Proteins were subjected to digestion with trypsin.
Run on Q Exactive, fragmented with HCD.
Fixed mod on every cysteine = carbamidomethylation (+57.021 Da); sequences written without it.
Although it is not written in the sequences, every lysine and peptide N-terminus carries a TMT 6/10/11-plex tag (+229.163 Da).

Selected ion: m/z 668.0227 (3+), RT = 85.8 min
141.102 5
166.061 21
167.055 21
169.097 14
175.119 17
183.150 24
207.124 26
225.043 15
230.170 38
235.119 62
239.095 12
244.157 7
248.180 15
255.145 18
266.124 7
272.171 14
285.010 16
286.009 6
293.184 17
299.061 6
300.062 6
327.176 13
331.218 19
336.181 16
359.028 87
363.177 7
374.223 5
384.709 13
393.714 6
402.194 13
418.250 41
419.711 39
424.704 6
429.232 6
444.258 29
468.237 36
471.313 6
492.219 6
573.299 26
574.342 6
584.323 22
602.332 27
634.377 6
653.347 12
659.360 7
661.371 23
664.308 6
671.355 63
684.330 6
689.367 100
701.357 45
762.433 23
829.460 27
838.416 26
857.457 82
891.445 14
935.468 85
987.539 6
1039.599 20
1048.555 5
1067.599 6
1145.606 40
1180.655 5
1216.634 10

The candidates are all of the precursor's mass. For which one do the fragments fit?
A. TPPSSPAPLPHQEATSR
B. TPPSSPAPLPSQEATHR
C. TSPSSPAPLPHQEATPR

Option: C; peptide: TSPSSPAPLPHQEATPR.

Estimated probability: 99%
Identified fragments: y1 (175.119), y2 (272.171), y4 (444.258), y5 (573.299), y6 (701.357), y7 (838.416), y7^2 (419.711), y8 (935.468), y8^2 (468.237), y9 (1048.555), y10 (1145.606), y11 (1216.634), b1 (331.218), b2 (418.250), b4 (602.332), b5 (689.367), b7 (857.457), b9 (1067.599), y2-NH3 (255.145), y6-NH3 (684.330), b4-H2O (584.323), b5-H2O (671.355), a4 (574.342), a5 (661.371), a7 (829.460), a9 (1039.599), int(PA-CO) (141.102), int(PA) (169.097), int(PH-CO) (207.124), int(PH) (235.119), int(HQ) (266.124), int(PHQ) (363.177), int(PHQE) (492.219), int(PHQEAT) (664.308), tag ion (230.170)